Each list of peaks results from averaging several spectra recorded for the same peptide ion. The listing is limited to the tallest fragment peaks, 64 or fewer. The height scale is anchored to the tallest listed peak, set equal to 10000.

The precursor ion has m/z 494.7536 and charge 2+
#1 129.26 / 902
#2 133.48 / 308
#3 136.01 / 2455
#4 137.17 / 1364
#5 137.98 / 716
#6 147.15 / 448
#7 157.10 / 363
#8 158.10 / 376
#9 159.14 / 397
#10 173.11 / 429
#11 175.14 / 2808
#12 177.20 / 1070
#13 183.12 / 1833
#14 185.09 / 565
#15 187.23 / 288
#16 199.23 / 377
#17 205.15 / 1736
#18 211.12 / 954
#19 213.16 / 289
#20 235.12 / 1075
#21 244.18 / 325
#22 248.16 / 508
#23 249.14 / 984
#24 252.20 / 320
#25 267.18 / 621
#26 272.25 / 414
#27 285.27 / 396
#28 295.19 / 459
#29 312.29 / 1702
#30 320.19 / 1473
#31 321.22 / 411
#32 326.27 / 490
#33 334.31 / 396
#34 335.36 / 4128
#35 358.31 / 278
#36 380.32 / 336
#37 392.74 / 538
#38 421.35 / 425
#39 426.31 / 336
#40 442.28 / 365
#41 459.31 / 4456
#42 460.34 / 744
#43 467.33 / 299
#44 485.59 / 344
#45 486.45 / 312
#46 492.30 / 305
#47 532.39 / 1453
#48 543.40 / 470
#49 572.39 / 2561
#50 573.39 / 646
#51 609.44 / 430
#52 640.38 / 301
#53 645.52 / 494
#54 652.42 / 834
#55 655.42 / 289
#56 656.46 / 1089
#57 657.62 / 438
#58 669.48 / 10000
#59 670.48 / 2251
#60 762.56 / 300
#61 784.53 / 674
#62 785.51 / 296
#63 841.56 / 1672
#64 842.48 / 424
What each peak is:
175.14 → y_1
312.29 → y_2
459.31 → y_3
572.39 → y_4
669.48 → y_5
335.36 → y_5²⁺
784.53 → y_6
392.74 → y_6²⁺
841.56 → y_7
205.15 → b_2
320.19 → b_3
295.19 → y_2-NH3
442.28 → y_3-NH3
652.42 → y_5-NH3
187.23 → b_2-H2O
177.20 → a_2
460.34 → y_3 isotope
573.39 → y_4 isotope
670.48 → y_5 isotope
785.51 → y_6 isotope
842.48 → y_7 isotope
Suggested sequence: FGDPLFHR (99%)
Modifications: none
Backbone bonds with an ion: 7 of 7
Residues whose order the peaks leave open: none

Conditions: Sample organism: Zea mays. The technique used to fragment the peptides was HCD. Expect fragment mass errors of up to 0.5 m/z.